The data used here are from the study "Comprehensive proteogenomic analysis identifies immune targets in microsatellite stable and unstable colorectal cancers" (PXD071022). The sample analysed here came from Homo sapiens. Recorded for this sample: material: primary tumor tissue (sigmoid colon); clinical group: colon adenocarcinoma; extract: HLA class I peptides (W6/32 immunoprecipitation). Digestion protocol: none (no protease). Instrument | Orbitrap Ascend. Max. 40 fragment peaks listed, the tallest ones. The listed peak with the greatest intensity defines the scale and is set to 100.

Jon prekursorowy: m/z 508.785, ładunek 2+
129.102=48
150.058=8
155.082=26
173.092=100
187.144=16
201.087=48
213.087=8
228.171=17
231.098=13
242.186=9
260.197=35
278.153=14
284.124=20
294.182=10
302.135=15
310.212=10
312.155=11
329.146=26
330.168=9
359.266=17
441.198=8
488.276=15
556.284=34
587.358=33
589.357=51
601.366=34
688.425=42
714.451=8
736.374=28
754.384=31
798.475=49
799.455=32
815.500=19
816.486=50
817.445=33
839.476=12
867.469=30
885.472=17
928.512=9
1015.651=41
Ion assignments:
173.092 → a2
589.357 → y5
816.486 → y7
798.475 → y7-H2O
201.087 → b2
688.425 → y6
260.197 → y2
799.455 → y7-NH3
329.146 → b3
885.472 → b8
228.171 → int. VK
359.266 → y3
231.098 → int. TE
312.155 → int. VTE-H2O
330.168 → int. VTE
242.186 → y2-H2O
213.087 → int. TE-H2O
Best hit: AEQVTEVKI
Assignment confidence: 99%
Not ruled out: none
Modifications: none
Chemical formula: C44H77N11O16
Intensity explained: 51%
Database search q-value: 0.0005
Source protein: Nesprin-2 (SYNE2, Q8WXH0)
Taxon: Homo sapiens
Measured neutral mass: 1015.555 Da
Likely co-fragmented peptide: AETILKNNI (2+), giving b3 302.135, y5 601.366, y6 714.451, y7 815.500